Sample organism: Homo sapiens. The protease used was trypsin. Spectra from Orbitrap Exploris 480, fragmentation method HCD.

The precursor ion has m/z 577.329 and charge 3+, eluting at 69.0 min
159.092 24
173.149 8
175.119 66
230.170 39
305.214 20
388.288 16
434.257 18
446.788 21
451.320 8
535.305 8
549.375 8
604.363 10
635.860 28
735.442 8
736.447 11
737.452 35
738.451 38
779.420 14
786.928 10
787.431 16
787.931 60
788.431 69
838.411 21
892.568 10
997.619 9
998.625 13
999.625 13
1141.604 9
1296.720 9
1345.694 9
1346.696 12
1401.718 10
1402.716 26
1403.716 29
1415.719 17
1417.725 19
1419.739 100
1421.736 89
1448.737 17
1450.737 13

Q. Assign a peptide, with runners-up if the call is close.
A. (tmtpro)-ETSTDK(tmtpro)WVR, confident

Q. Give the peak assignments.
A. immonium W 159.09; y1 175.12; intact tag 305.21; b1 434.26; y4++ 446.79; b2 535.31; b6++ 635.86; b5 838.41; y4 892.57; y8 1296.72